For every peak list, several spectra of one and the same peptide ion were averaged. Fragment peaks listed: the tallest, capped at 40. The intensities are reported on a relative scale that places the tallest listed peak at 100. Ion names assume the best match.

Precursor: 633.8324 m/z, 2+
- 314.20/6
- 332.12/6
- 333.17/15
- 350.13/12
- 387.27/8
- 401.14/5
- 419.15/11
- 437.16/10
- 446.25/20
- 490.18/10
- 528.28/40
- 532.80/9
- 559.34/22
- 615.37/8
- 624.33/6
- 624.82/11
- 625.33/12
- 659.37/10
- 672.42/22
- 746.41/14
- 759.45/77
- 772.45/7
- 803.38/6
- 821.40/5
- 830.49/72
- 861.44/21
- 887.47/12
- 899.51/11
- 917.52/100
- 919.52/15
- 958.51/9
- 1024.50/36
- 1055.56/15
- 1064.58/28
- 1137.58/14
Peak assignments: 333.17 is y3 +ADK, 446.25 is y4 +L, 559.34 is y5 +L, 672.42 is y6 +L, 759.45 is y7 +S, 830.49 is y8 +A, 917.52 is y9 +S, 1064.58 is y10 +F, 532.80 is y10^2, 350.13 is b3 +SDF, 437.16 is b4 +S, 821.40 is b8, 899.51 is y9-H2O, 332.12 is b3-H2O, 419.15 is b4-H2O, 490.18 is b5-H2O, 803.38 is b8-H2O, 624.82 is p-H2O^2, 314.20 is int SLL, 625.33 is p-H2O^2 M+1
Proposed sequence: SDFSASLLLADK [0.99]
Modifications: none; Backbone bonds with an ion: 8 of 11; Stretches of unproven order: S1-D2, A10-K12

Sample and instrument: Organism of origin: Zea mays. Fragmentation method: CID.